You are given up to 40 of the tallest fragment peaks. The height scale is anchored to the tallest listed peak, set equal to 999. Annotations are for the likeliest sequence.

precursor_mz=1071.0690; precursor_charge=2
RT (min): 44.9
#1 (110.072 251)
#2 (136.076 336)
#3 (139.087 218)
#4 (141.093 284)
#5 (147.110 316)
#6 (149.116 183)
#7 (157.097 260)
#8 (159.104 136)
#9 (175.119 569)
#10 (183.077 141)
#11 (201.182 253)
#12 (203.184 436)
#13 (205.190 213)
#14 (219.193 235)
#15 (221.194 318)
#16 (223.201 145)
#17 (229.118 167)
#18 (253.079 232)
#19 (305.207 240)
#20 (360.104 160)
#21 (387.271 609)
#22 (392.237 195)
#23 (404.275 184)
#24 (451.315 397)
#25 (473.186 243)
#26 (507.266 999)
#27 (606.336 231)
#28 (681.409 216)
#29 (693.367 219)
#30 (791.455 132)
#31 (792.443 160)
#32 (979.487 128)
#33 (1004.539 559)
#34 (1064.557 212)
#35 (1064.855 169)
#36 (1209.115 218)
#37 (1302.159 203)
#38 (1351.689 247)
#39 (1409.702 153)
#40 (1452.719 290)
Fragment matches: y1 +K(itraq8) at 451.315; y3 +TE at 681.409; b2 +ID at 229.118; b4 +ED at 473.186; immonium Y at 136.076
Putative peptide: IDEDLYASQALQITEK(itraq8), uncertain

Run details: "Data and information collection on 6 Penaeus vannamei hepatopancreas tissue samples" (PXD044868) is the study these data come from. Organism(s): Penaeus vannamei. Recorded for this sample: material: hepatopancreas; treatment: white spot syndrome virus infection; time: 12 h post infection. Protease used: trypsin. Source instrument: Q Exactive HF.